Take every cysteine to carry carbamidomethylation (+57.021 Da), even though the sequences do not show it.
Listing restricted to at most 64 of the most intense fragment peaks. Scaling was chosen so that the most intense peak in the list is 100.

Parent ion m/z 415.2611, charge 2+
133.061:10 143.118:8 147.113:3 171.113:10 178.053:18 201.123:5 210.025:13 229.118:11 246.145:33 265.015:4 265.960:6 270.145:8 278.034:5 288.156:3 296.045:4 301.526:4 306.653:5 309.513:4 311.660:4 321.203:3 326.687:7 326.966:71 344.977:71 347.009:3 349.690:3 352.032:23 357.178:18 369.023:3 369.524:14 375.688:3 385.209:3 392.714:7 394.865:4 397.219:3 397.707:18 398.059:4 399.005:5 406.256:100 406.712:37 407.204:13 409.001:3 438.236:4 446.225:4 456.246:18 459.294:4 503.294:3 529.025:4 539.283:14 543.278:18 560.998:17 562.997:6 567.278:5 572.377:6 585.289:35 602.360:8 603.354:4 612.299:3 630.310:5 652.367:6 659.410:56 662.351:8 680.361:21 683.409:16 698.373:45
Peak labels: 143.12 a2, 147.11 y1, 171.11 b2, 321.20 y6-H2O(2+), 406.26 p-H2O(2+), 459.29 y4, 572.38 y5, 659.41 y6, 683.41 b7
Candidates, best first: {"GLSLQAIK": "90%"}
Modified residues: none
Calculated monoisotopic mass: 828.5069 Da
Intensity explained: 23%
Backbone bonds with an ion: 4 of 7
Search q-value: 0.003
Measured neutral mass: 828.508 Da

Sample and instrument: Sample species: Staphylococcus aureus. The sample: strain: USA300 JE2; material: cells; medium: tryptic soy agar with 100 mM MgCl2; time: 24 h growth; extract: streptavidin enrichment of probe-labelled proteins. Protease for the digest: trypsin. The fragmentation method was CID, and the measurements were made on LTQ Orbitrap.